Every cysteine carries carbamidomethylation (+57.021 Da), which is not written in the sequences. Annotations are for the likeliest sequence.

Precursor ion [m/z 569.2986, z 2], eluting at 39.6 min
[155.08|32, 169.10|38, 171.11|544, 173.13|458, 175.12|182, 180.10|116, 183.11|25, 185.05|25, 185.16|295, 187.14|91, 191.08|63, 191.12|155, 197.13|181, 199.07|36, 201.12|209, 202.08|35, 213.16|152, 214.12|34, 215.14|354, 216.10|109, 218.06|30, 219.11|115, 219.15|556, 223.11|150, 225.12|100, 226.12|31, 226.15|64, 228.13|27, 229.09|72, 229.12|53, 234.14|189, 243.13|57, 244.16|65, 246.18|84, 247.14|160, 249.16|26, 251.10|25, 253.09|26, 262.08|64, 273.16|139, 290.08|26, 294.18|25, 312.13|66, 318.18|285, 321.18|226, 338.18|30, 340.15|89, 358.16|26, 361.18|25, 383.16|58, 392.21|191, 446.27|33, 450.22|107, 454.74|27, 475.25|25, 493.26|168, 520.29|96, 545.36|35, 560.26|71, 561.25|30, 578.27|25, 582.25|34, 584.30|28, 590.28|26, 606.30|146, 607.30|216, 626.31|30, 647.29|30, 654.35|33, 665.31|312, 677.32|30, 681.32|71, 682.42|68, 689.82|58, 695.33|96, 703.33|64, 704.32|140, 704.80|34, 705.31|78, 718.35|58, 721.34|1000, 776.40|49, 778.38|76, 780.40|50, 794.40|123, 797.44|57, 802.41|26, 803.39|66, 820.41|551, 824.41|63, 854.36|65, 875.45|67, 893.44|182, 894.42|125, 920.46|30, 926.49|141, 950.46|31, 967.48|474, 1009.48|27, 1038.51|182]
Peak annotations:
- y(2) +SK, 234.14
- y(3) +S, 321.18
- y(4) +A, 392.21
- y(5) +T, 493.26
- y(6) +N, 607.30
- y(7) +N, 721.34
- y(8) +V, 820.41
- y(9) +F, 967.48
- y(10) +A, 1038.51
- b(2) +VA, 171.11
- b(3) +F, 318.18
- y(5)-H2O, 475.25
- y(6)-NH3, 590.28
- y(7)-H2O, 703.33
- y(7)-NH3, 704.32
- y(8)-H2O, 802.41
- y(8)-NH3, 803.39
- y(9)-NH3, 950.46
- internal FVN, 361.18
Proposed sequence: VAFVNNTASSK
Confidence in the match: near certain
Theoretical neutral mass: 1136.5826 Da
Cleavages seen: 9 of 10
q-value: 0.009
Observed mass: 1136.583 Da
Residues the ladder does not order: S10-K11

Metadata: Proteolysis was carried out with trypsin. The instrument was Q Exactive.